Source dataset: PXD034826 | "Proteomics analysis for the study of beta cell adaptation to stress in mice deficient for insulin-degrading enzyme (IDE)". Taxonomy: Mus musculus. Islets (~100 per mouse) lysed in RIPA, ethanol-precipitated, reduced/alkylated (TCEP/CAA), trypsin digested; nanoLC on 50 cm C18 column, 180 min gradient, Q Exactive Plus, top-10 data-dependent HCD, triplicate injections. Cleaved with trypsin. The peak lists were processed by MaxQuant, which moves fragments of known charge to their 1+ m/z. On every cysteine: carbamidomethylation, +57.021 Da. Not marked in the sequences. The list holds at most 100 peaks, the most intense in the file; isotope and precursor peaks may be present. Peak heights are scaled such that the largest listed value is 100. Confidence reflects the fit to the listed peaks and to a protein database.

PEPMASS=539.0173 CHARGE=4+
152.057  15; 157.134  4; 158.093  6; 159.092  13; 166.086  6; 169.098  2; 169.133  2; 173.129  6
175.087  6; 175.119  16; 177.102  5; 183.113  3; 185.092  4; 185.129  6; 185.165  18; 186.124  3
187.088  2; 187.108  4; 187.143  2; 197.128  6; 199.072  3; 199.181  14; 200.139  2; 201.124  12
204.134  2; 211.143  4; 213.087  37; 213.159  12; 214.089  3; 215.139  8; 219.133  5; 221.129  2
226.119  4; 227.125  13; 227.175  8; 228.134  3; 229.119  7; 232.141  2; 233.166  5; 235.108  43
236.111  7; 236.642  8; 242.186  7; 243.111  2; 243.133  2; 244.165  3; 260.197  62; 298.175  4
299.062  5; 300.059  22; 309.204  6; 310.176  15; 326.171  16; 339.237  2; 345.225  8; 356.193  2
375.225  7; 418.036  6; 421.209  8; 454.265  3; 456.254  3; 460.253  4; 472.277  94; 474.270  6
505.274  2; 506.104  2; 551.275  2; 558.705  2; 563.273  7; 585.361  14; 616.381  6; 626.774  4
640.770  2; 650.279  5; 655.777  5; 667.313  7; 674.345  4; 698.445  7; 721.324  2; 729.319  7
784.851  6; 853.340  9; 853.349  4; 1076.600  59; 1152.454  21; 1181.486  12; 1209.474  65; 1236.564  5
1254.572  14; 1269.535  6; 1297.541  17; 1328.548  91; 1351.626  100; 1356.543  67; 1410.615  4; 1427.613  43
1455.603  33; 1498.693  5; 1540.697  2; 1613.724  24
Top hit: IVFENPDPSDGFVLIPDLK with a calcium ion in place of two protons (+37.947 Da) (unlocalised) [90%]
Matched peaks:
ion	m/z
y2	260.197
y3	375.225
y4	472.277
y4++	236.642
y5	585.361
y6	698.445
b2	213.159
b7	853.340
b10	1152.454
b11	1209.474
b12	1356.543
b13	1455.603
y2-H2O	242.186
y4-H2O	454.265
a2	185.165
a11	1181.486
a12	1328.548
a13	1427.613
int IPD	326.171